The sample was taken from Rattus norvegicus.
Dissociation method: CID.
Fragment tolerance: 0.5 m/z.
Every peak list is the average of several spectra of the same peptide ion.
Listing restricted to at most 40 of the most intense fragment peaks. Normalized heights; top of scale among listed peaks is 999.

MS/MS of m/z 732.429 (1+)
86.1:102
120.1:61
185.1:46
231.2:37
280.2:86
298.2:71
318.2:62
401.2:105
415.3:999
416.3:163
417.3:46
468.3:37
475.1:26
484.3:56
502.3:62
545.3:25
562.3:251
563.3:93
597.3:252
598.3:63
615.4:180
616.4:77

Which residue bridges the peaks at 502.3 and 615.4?
The peaks are 113.1 apart, matching leucine or isoleucine (L/I) with residue mass 113.1.

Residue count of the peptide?
Number of residues: 7.

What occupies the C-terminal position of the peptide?
Valine, symbol V.

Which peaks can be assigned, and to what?
562.3: y5, 502.3: b5, 615.4: b6, 484.3: b5-H2O, 597.3: b6-H2O, 415.3: y4 or b4, 86.1: immonium L/I, 563.3: y5 isotope, 598.3: b6-H2O isotope, 616.4: b6 isotope

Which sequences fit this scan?
AVFPSIV
Match probability: 99%

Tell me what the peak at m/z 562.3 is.
Peak m/z 562.3 -> y5: the last 5 residues (FPSIV), charge 1+.

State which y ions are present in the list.
y5.